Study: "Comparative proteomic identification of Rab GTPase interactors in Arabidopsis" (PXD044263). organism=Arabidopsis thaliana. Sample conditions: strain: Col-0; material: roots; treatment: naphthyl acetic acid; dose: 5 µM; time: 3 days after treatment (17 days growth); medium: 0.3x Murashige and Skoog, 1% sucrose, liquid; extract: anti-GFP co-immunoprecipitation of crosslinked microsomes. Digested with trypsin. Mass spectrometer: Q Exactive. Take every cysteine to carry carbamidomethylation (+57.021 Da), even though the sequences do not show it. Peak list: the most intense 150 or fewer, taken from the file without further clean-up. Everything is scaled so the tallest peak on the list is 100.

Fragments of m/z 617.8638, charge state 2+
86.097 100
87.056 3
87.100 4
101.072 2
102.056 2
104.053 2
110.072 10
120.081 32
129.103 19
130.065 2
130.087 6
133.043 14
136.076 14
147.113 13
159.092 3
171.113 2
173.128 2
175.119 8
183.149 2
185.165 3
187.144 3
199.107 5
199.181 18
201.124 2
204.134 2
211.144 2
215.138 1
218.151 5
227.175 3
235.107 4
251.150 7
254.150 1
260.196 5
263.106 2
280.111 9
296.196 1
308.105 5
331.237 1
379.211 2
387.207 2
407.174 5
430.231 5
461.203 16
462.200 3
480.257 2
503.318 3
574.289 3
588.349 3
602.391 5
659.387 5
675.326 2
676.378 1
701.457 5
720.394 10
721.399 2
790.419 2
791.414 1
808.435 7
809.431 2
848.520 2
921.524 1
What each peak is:
m/z 147.113: y(1) +K
m/z 218.151: y(2) +A
m/z 331.237: y(3) +I
m/z 503.318: y(5) +TA
m/z 602.391: y(6) +V
m/z 701.457: y(7) +V
m/z 848.520: y(8) +F
m/z 227.175: b(2) +LL
m/z 387.207: b(3) +C
m/z 129.103: y(1)-18
m/z 130.087: y(1)-17
m/z 201.124: y(2)-17
m/z 199.181: a(2)
m/z 280.111: internal CF-28
m/z 308.105: internal CF
m/z 407.174: internal CFV
m/z 86.097: immonium L/I
m/z 120.081: immonium F
m/z 133.043: immonium C(cam)
m/z 87.100: immonium L/I iso1
Proposed sequence: LLCFVVTAIAK
Match probability: 99%
Modifications: only the fixed ones
Molecular formula: C58H99N13O14S
Monoisotopic mass: 1233.7155 Da
Matched intensity: 63%
Cleavages seen: 8 of 10
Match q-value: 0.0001
Neutral mass: 1233.713 Da
Order not shown by the fragments: T7-A8